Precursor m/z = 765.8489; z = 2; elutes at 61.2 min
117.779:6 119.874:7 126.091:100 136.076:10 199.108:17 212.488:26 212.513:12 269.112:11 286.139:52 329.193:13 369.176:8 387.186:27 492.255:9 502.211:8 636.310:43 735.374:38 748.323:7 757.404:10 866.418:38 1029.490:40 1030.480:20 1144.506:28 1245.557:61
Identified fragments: 329.19 is y3 +GPR | 492.26 is y4 +Y | 636.31 is y6 +GS | 735.37 is y7 +V | 866.42 is y8 +M | 1029.49 is y9 +Y | 1144.51 is y10 +D | 1245.56 is y11 +T | 286.14 is b2 +DK(ac) | 387.19 is b3 +T | 502.21 is b4 +D | 269.11 is b2-NH3 | 369.18 is b3-H2O | 126.09 is imm(K(ac)-NH3) | 136.08 is imm(Y)
Candidate peptides:
1. DK(ac)TDYMVGSYGPR [99%]
PTMs: acetylation on K2 | Chemical formula: C66H99N17O23S | Calculated mass: 1529.6820 Da | Protein: Rho GDP-dissociation inhibitor 1 (ARHGDIA, P52565) | Position in protein: 140-152 | Organism: Homo sapiens | Cleavage: one end was not made by the enzyme | Stretches of unproven order: D1-K2, G8-S9, G11-R13

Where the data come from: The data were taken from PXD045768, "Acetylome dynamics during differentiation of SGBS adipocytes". Sample species: Homo sapiens. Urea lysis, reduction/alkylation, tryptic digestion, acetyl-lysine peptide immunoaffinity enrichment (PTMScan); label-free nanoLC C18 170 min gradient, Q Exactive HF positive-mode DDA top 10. Recorded for this sample: strain: SGBS; material: differentiating adipocytes (cells); treatment: adipogenic differentiation; extract: acetyl-lysine immunoaffinity enriched peptides. Peptides were produced with trypsin as the protease. Tandem mass spectra were obtained on Q Exactive HF.